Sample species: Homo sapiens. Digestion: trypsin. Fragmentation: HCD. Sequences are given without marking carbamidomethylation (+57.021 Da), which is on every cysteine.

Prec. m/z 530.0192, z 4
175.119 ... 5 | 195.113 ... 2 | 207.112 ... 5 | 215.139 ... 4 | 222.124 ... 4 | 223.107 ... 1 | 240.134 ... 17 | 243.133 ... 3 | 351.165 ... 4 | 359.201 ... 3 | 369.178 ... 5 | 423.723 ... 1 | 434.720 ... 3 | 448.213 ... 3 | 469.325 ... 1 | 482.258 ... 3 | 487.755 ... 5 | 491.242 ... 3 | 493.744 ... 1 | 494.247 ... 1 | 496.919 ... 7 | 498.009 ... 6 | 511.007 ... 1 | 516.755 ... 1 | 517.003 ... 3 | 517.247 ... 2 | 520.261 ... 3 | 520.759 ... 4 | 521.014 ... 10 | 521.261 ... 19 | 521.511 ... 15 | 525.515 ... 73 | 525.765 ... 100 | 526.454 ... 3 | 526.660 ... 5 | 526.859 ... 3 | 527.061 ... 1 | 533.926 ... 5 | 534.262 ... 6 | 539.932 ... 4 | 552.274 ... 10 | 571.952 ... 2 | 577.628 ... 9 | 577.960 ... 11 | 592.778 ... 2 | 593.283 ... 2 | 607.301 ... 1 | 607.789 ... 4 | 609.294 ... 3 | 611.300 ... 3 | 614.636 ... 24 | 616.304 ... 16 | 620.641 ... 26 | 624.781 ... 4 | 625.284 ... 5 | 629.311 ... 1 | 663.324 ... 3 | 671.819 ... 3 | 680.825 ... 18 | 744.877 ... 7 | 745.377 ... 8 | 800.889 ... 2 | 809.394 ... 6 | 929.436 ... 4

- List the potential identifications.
  EKELEKEQEQEREKER - 99%

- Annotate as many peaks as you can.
  175.119  y1
215.139  EL-CO internal
240.134  b2-H2O
243.133  EL internal
359.201  y5(2+)
369.178  b3-H2O
423.723  y6(2+)
434.720  b7-H2O(2+)
482.258  b4-H2O
487.755  y7(2+)
496.919  y11(3+)
525.515  precursor-H2O(4+)
525.765  precursor-NH3(4+)
539.932  y12(3+)
552.274  y8(2+)
577.628  y13(3+)
577.960  y13(3+) M+1
607.301  y9-H2O(2+)
607.789  y9-NH3(2+)
611.300  b5-H2O
616.304  y9(2+)
620.641  y14(3+)
629.311  b5
671.819  y10-H2O(2+)
680.825  y10(2+)
744.877  y11(2+)
745.377  y11(2+) M+1
800.889  y12-NH3(2+)
809.394  y12(2+)

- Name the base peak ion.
  The signal at m/z 525.765 is annotated precursor-NH3(4+): the whole peptide after loss of ammonia.